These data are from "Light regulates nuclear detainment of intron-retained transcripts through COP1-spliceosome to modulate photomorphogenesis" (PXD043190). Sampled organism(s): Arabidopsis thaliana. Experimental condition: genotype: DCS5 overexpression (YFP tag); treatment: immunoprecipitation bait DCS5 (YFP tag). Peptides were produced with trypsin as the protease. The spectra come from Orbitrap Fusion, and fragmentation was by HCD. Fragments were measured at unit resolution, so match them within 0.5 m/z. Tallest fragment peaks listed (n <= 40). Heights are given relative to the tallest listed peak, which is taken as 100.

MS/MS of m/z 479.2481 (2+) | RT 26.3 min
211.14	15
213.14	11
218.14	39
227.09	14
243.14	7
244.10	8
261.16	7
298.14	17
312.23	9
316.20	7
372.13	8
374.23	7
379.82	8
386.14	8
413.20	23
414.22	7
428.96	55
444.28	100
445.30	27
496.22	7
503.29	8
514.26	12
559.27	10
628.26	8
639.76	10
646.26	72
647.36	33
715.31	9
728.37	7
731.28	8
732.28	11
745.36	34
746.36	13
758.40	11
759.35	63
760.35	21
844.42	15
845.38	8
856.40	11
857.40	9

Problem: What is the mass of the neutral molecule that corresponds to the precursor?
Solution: Evaluating 2 × (m/z − 1.00728) gives 956.482 Da.

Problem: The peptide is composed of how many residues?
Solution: Length: 9 residues.

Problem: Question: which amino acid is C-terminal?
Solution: Lysine, written K.

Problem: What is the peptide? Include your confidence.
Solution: TPISDPEAK (high)

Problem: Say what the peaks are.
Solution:
* 444.28 = y4
* 646.26 = y6
* 759.35 = y7
* 428.96 = y8^2+
* 218.14 = y2
* 647.36 = y6 13C
* 445.30 = y4 13C
* 760.35 = y7 13C
* 514.26 = b5
* 856.40 = y8
* 559.27 = y5
* 312.23 = b3
* 628.26 = y6-18
* 496.22 = b5-18

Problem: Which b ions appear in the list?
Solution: b3 and b5.